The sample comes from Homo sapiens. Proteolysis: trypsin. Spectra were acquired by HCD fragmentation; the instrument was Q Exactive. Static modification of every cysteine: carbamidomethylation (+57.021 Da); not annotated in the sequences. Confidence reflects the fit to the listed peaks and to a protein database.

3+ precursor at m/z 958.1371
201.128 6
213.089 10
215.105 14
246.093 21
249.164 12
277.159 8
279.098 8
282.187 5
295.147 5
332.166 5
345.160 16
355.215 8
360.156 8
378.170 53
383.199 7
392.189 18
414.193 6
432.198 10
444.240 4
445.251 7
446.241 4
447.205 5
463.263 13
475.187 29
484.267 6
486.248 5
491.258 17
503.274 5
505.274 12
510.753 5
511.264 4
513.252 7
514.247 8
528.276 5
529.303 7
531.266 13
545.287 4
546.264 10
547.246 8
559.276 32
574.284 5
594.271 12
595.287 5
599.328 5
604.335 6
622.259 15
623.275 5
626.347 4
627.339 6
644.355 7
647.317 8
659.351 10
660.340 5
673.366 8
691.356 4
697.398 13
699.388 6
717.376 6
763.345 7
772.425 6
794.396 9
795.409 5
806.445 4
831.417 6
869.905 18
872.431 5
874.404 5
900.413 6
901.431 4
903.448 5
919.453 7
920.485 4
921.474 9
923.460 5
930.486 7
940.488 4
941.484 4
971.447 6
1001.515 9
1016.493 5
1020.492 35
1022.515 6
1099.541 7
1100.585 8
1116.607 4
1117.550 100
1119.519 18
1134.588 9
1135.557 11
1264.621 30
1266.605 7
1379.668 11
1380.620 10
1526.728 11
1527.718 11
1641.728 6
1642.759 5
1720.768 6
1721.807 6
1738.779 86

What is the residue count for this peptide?
Its length is 24 residues.

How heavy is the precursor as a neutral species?
2871.389 Da, found by subtracting 1.00728 from the m/z and multiplying the difference by 3.

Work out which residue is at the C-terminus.
Lysine (K)

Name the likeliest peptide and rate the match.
{"VDYILSVMNVPDFDFPPEFYEHAK": "99%"}

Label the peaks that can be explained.
- 201.128: y2-NH3
- 213.089: int(PD)
- 215.105: b2
- 246.093: int(MN)
- 249.164: int(YI-CO)
- 277.159: int(YI)
- 279.098: int(DY)
- 345.160: int(VMN)
- 355.215: y3
- 360.156: b3-H2O
- 378.170: b3
- 392.189: int(DYI)
- 432.198: int(SVMN)
- 463.263: a4
- 475.187: int(PDFD)
- 491.258: b4
- 505.274: int(DYIL)
- 510.753: y8++
- 559.276: y9++
- 604.335: b5
- 622.259: int(PDFDF)
- 647.317: y5
- 673.366: b6-H2O
- 691.356: b6
- 772.425: b7-H2O
- 794.396: y6
- 869.905: y14++
- 903.448: b8-H2O
- 919.453: y15++
- 921.474: b8
- 1020.492: y8
- 1099.541: y9-H2O
- 1116.607: b10-H2O
- 1117.550: y9
- 1134.588: b10
- 1264.621: y10
- 1379.668: y11
- 1526.728: y12
- 1641.728: y13
- 1720.768: y14-H2O
- 1738.779: y14